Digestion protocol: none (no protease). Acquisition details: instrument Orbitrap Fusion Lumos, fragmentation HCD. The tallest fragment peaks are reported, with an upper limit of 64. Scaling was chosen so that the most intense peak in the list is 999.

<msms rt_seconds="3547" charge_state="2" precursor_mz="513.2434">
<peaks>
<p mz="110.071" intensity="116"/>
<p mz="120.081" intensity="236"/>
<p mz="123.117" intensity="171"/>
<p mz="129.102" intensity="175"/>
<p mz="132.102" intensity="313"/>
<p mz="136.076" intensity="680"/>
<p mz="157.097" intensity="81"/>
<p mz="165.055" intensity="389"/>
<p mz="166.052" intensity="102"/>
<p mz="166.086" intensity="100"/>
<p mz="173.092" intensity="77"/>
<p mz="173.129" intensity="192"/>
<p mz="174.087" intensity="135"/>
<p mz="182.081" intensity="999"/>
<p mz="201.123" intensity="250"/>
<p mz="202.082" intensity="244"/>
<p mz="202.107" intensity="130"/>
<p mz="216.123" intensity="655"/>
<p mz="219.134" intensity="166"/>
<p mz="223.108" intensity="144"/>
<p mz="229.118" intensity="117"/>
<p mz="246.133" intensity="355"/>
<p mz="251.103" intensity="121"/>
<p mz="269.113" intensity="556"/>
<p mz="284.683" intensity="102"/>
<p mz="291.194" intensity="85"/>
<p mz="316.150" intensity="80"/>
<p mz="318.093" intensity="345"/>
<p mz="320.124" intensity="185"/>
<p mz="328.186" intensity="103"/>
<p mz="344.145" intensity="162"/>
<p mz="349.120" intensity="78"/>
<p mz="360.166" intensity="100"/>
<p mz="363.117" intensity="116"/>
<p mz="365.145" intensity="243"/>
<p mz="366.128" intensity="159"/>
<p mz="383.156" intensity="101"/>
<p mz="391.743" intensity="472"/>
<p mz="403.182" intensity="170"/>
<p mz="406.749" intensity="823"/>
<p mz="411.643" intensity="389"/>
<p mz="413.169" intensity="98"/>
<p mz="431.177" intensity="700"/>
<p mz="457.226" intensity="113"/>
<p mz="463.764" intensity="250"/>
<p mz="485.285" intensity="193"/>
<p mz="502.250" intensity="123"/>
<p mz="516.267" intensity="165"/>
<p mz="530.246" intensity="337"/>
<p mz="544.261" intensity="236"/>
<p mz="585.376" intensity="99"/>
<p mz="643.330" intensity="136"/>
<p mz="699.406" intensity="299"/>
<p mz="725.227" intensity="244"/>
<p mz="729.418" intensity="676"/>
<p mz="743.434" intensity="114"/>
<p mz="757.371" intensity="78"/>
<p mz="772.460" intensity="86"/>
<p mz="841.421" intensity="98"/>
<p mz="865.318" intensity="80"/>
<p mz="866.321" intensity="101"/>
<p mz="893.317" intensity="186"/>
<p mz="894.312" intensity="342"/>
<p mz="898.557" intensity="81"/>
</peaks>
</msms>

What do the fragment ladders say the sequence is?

The 2+ precursor at m/z 513.2434 corresponds to a neutral mass of 1024.472 Da.

Beginning at water plus a proton (19.018), read the y ions from the C-terminus:
y1 182.081: +163.063 = Y
y2 269.113: +87.032 = S
y3 383.156: +114.043 = N
Final y -> MH+: 642.32 = unidentified residues

Stepping through the b ions from the N-terminus, beginning from a proton (1.007):
b2 201.123: +200.116 = a gap (could be L/I + S, or T + V, in either order)
b3 316.150: +115.027 = D
b4 431.177: +115.027 = D
b5 544.261: +113.084 = L/I
b6 643.330: +99.069 = V
b7 757.371: +114.041 = N
Interval from the last b ion to the full peptide (MH+ less H2O): 250.10 = a gap (could be S + Y, in either order)

So far the sequence reads (200.116 Da)DDLVNSY, with masses in place of the unread parts. L = Leu or Ile.

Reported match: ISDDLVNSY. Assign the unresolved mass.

IS weighs 200.116, for the gap of 200.116.
Whole peptide: calculated 1024.471 Da, measured 1024.472.

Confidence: 0.99
Peak labels: 182.081 [y1], 269.113 [y2], 383.156 [y3], 201.123 [b2], 316.150 [b3], 431.177 [b4], 544.261 [b5], 643.330 [b6], 757.371 [b7], 251.103 [y2-H2O], 365.145 [y3-H2O], 366.128 [y3-NH3], 413.169 [b4-H2O], 173.129 [a2], 403.182 [a4], 516.267 [a5], 318.093 [internal SDD], 328.186 [internal DLV], 344.145 [internal DDL], 136.076 [immonium Y]